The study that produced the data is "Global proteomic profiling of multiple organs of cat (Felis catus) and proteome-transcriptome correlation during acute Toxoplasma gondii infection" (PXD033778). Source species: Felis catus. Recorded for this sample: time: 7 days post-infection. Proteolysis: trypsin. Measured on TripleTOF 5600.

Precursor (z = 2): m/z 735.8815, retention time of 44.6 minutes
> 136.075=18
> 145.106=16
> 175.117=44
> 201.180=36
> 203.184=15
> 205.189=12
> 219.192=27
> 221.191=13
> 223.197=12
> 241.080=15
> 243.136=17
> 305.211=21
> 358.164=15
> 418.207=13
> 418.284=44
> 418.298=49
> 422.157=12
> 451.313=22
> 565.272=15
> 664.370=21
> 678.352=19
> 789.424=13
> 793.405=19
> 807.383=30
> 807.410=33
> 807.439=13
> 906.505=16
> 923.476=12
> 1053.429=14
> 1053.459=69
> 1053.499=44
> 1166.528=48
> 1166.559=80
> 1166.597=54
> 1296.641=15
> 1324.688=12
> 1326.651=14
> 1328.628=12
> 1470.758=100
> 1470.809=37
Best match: (itraq8)-IMDELFQDR
Confidence in the match: 99%
Mods: an iTRAQ 8-plex tag on the N-terminus; Elemental formula: C57[13C]7H103N16[15N]O20S; Error: -0.5 ppm; Matched intensity: 40%; Cleavages seen: 6 of 8; Protein: Clusterin (CLU, A0ABI7ZKA1); Taxon: Felis catus; Neutral mass: 1469.748 Da
Interpreted peaks:
> 136.075=18 <n/a>
> 145.106=16 <n/a>
> 175.117=44 <y1>
> 201.180=36 <n/a>
> 203.184=15 <n/a>
> 205.189=12 <n/a>
> 219.192=27 <n/a>
> 221.191=13 <n/a>
> 223.197=12 <n/a>
> 241.080=15 <n/a>
> 243.136=17 <n/a>
> 305.211=21 <cleaved tag>
> 358.164=15 <n/a>
> 418.207=13 <y3>
> 418.284=44 <n/a>
> 418.298=49 <b1>
> 422.157=12 <n/a>
> 451.313=22 <n/a>
> 565.272=15 <y4>
> 664.370=21 <b3>
> 678.352=19 <y5>
> 789.424=13 <n/a>
> 793.405=19 <b4>
> 807.383=30 <n/a>
> 807.410=33 <y6>
> 807.439=13 <n/a>
> 906.505=16 <b5>
> 923.476=12 <n/a>
> 1053.429=14 <n/a>
> 1053.459=69 <y8>
> 1053.499=44 <n/a>
> 1166.528=48 <n/a>
> 1166.559=80 <n/a>
> 1166.597=54 <n/a>
> 1296.641=15 <b8>
> 1324.688=12 <n/a>
> 1326.651=14 <n/a>
> 1328.628=12 <n/a>
> 1470.758=100 <parent>
> 1470.809=37 <n/a>